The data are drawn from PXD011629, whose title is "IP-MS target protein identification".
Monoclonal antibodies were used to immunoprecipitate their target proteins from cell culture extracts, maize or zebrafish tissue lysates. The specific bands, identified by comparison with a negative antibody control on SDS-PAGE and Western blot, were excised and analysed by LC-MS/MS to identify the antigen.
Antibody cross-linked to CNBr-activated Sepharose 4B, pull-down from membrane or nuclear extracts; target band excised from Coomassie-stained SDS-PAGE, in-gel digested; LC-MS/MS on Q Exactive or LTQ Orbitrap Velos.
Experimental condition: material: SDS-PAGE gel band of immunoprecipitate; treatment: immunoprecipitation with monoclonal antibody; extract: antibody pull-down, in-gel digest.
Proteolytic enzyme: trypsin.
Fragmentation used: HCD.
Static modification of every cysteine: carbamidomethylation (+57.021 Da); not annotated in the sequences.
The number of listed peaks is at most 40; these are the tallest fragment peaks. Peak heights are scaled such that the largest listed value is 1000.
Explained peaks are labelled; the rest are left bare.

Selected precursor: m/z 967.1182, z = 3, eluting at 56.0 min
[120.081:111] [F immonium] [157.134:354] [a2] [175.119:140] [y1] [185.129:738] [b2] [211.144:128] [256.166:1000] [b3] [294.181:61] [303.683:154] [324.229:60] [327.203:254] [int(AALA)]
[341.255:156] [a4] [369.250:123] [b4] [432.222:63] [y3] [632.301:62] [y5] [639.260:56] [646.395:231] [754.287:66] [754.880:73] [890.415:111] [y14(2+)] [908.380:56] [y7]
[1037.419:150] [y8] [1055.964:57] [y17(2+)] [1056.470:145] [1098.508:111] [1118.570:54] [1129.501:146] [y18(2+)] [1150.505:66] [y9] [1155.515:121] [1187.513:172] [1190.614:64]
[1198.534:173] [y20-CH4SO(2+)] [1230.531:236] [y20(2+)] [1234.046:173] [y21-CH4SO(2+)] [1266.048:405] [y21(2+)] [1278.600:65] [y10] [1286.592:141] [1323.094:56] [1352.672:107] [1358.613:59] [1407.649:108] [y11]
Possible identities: {"LAALASDFSEDMLQEKIEEM[Oxidation]AEQER": "99%"}
Modified residues: oxidation on M20
Calculated monoisotopic mass: 2898.3263 Da
Precursor error: +2.2 ppm
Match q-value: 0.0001
Source protein: Nuclear pore complex protein Nup133 (NUP133, Q8WUM0)
Protein positions: 976-1000
Stretches of unproven order: L1-A2, S6-D7, S9-D11, M12-Q14, E19-M20, A21-E22, Q23-E24